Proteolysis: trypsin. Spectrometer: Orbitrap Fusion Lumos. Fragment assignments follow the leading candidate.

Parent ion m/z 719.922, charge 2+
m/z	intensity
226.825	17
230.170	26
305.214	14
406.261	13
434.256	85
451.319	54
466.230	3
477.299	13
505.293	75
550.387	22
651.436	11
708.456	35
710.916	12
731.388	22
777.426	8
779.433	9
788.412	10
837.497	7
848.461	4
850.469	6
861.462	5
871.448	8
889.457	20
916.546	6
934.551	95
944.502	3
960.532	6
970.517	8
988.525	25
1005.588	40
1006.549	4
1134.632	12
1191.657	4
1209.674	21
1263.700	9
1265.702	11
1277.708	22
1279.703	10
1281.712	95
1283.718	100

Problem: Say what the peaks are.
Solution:
451.319  y1
550.387  y2
651.436  y3
708.456  y4
837.497  y5
934.551  y6
1005.588  y7
434.256  b1
505.293  b2
731.388  b4
788.412  b5
889.457  b6
988.525  b7
916.546  y6-H2O
871.448  b6-H2O
970.517  b7-H2O
406.261  a1
477.299  a2
861.462  a6
960.532  a7
710.916  parent-H2O++
305.214  cleaved tag

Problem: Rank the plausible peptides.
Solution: [TMTpro]-EAPEGTVK[TMTpro]
How sure: 0.99

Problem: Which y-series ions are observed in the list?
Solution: y1, y2, y3, y4, y5, y6 and y7.

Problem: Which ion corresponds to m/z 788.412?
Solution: m/z 788.412: b5, the first 5 residues (EAPEG), charge 1+.